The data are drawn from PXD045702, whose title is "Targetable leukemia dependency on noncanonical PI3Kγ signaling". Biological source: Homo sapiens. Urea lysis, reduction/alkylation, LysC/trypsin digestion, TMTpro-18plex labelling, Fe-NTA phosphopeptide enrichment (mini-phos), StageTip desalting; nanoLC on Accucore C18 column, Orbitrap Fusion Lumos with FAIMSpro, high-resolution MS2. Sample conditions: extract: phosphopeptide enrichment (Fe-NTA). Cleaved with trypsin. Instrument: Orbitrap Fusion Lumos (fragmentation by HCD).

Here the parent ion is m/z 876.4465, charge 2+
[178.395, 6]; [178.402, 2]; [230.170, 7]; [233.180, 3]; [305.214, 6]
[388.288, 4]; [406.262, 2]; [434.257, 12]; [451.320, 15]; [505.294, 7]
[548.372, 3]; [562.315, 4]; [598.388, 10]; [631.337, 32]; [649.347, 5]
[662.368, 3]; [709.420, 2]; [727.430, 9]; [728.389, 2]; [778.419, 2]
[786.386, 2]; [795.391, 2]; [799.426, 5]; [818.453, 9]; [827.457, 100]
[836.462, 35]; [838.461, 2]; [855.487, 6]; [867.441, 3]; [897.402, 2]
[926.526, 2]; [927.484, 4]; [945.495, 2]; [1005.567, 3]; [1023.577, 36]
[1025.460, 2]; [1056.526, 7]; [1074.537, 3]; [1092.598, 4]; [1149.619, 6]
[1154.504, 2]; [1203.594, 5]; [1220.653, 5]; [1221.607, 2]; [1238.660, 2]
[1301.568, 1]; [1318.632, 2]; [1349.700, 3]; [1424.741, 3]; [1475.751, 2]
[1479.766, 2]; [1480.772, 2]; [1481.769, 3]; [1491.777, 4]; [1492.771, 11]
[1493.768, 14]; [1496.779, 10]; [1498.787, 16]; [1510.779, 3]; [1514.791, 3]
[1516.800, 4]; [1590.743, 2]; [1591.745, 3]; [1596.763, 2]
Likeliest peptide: [+304.2071]-EAGS[+79.9663]PAQEFK[+304.2071]
Chance of being right: 99%
Elemental formula: C62[13C]14H121N14[15N]4O26P
Precursor error: -0.2 ppm
Cleavages seen: 9 of 9
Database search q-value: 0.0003
Source protein: Protein PRRC2B (PRRC2B, Q5JSZ5)
Location: 610-619
Neutral mass: 1750.878 Da
Labelled peaks: 305.214 is cleaved tag, 406.262 is a1, 434.257 is b1, 451.320 is y1, 505.294 is b2, 562.315 is b3, 598.388 is y2, 631.337 is b4-H3PO4, 709.420 is y3-H2O, 727.430 is y3, 728.389 is b5-H3PO4, 799.426 is b6-H3PO4, 827.457 is prec-H3PO4 2+, 838.461 is y4-NH3, 855.487 is y4, 867.441 is prec-H2O 2+, 897.402 is b6, 926.526 is y5, 927.484 is b7-H3PO4, 1005.567 is y6-H2O, 1023.577 is y6, 1025.460 is b7, 1056.526 is b8-H3PO4, 1092.598 is y7-H3PO4, 1149.619 is y8-H3PO4, 1154.504 is b8, 1203.594 is b9-H3PO4, 1220.653 is y9-H3PO4, 1301.568 is b9, 1318.632 is y9